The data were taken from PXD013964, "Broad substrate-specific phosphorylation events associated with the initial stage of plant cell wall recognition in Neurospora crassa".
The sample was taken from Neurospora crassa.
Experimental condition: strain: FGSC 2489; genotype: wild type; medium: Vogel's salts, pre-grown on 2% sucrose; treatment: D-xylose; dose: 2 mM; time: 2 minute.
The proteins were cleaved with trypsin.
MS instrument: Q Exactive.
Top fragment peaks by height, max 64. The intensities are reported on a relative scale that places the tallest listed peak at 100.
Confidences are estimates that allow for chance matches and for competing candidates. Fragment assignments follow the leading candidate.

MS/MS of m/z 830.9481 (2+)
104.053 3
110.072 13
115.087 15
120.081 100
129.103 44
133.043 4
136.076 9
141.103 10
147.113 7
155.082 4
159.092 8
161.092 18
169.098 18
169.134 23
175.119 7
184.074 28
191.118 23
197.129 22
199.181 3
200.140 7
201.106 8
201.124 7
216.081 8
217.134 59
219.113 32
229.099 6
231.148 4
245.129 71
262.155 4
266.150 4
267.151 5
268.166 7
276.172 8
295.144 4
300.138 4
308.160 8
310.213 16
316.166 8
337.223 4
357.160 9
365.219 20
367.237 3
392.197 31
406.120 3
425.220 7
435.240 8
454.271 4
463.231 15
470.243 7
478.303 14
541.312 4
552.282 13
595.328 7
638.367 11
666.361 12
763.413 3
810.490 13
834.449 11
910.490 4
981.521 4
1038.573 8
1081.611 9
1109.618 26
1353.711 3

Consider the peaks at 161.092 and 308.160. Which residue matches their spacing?
The peaks are 147.068 apart, matching phenylalanine (F) with residue mass 147.068.

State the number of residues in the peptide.
Number of residues: 16.

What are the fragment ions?
y2 +AA at 161.092, y3 +F at 308.160, y5 +PF at 552.282, b2 +KF at 276.172, b5 +PAP at 541.312, b8 +VLG at 810.490, b9(2+) +P at 454.271, b10 +M at 1038.573, b11 +A at 1109.618, b12-NH3(2+) at 595.328, PAP internal at 266.150, APV internal at 268.166, PMA internal at 300.138, PVL internal at 310.213, FPA internal at 316.166, GPMA internal at 357.160, PAPV internal at 365.219, PVLG internal at 367.237, PFF internal at 392.197, APFF internal at 463.231, PAPVL internal at 478.303, immonium M at 104.053, immonium F at 120.081

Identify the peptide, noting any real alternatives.
  KFPAPVLGPMAPFFAA | confident

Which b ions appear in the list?
b2, b5, b8, b9, b10 and b11.

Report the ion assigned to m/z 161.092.
m/z 161.092, ion y2, the last 2 residues (AA), charge 1+.

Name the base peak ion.
m/z 120.081 is assigned as immonium F, that is, the immonium ion of phenylalanine.

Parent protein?
Uncharacterized protein (NCU08093, Q7SGJ1), residues 11 to 26.